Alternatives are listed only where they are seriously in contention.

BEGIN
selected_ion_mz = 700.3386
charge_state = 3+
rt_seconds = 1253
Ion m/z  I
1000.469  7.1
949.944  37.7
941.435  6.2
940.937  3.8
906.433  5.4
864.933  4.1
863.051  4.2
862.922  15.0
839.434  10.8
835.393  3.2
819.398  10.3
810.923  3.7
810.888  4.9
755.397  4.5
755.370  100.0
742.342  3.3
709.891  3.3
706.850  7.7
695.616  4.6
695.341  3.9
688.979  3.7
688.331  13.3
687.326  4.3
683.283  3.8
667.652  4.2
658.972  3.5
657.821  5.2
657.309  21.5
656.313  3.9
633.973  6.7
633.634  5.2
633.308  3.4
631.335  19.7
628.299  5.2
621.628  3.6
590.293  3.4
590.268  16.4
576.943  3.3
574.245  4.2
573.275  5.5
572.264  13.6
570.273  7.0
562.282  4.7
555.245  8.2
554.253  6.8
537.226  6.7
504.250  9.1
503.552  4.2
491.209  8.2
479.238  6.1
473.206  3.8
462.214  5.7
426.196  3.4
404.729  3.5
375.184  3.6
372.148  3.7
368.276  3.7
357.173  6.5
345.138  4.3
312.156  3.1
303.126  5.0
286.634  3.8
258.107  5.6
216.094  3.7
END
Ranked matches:
1. VTSSSQPVTC[+57.0215]NVAHPATNTK (0.99)
Modifications: carbamidomethylation on C10 | Molecular formula: C86H143N27O32S | Precursor error: -8.3 ppm | Bond coverage: 10 of 19 | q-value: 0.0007 | Termini: one end was not made by the enzyme | Order not fixed by the main ion series: T9-V12, A13-H14, P15-K20
Interpreted peaks: [(631.335, "y6+"), (839.434, "y8+ +AH"), (657.309, "y12++"), (706.850, "y13++ +V"), (755.370, "y14++ +P"), (819.398, "y15++ +Q"), (862.922, "y16++ +S"), (906.433, "y17++ +S"), (949.944, "y18++ +S"), (633.634, "y18+++"), (1000.469, "y19++ +T"), (375.184, "b4+"), (462.214, "b5+ +S"), (590.268, "b6+ +Q"), (687.326, "b7+ +P"), (810.888, "y15-NH3++"), (940.937, "y18-H2O++"), (941.435, "y18-NH3++"), (357.173, "b4-H2O+"), (572.264, "b6-H2O+"), (562.282, "a6+"), (216.094, "int(SQ)"), (303.126, "int(SSQ)"), (633.973, "y18+++ M+1")]

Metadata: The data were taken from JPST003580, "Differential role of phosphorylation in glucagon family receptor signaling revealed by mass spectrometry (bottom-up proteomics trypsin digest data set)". The sample was obtained from Homo sapiens. The study asks which C-terminal tail residues of glucagon-family class B1 GPCRs (GCGR, GIPR, GLP-1R) become phosphorylated after agonist stimulation. In this bottom-up dataset, HEK293-derived cells transiently expressing FLAG-tagged GCGR or GIPR were stimulated for 10 min with 1 µM native peptide agonist or DMSO vehicle. In a further GCGR experiment, cells were treated with a biotinylated agonist or antagonist and the receptor was enriched on streptavidin. Receptors were immunoprecipitated or enriched and digested with trypsin for phosphopeptide quantification. The sample: strain: FreeStyle 293-F; material: cells; treatment: GIP (1-42); dose: 1 µM; time: 10 min. Proteins were digested with trypsin.